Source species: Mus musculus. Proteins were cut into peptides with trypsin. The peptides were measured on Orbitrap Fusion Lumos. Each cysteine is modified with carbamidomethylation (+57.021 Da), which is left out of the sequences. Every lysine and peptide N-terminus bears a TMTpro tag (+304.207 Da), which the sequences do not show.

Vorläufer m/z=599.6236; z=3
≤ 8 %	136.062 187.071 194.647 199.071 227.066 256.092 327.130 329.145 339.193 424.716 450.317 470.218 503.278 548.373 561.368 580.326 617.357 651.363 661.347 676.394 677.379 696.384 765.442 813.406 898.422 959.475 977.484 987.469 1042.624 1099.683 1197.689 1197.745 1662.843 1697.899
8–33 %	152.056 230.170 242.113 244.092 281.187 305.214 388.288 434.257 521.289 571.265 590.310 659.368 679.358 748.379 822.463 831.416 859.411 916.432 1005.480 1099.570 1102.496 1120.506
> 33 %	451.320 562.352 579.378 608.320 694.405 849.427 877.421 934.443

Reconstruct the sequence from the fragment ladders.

The neutral mass is 1795.849 Da for the 3+ precursor at m/z 599.6236.

Here is the y series, read from the C-terminus and starting from water plus a proton (19.018):
y1 451.320: +432.302 = K(+304.21)
y2 579.378: +128.058 = Q
y3 694.405: +115.027 = D
y4 765.442: +71.037 = A
y5 822.463: +57.021 = G
Last y ion to whole peptide (MH+): 974.39 = unidentified residues

b series read N-terminus first; origin at a proton (1.007):
b1 434.257: +433.250 = E with the terminal +304.21
b2 521.289: +87.032 = S
b3 608.320: +87.031 = S
b4 679.358: +71.038 = A

Between the cleavages of b 679.358 and y 822.463, by the precursor mass: 296.04 = unidentified residues

Reading, N- to C-terminus: ESSA<296.04>GADQK (unresolved stretches are given as masses).

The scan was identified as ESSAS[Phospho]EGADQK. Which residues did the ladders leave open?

296.04 = S[Phospho]E (calculated 296.041)
Total: 1795.849 Da calculated, 1795.849 Da from the precursor.

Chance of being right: 99%
Annotation:
m/z 451.320: y1
m/z 579.378: y2
m/z 694.405: y3
m/z 765.442: y4
m/z 822.463: y5
m/z 434.257: b1
m/z 521.289: b2
m/z 608.320: b3
m/z 679.358: b4
m/z 561.368: y2-H2O
m/z 562.352: y2-NH3
m/z 676.394: y3-H2O
m/z 677.379: y3-NH3
m/z 339.193: y3-NH3++
m/z 503.278: b2-H2O
m/z 590.310: b3-H2O
m/z 661.347: b4-H2O
m/z 748.379: b5-H3PO4
m/z 877.421: b6-H3PO4
m/z 934.443: b7-H3PO4
m/z 1005.480: b8-H3PO4
m/z 1120.506: b9-H3PO4
m/z 580.326: a3
m/z 651.363: a4
m/z 187.071: internal EG
m/z 244.092: internal DQ
m/z 305.214: whole tag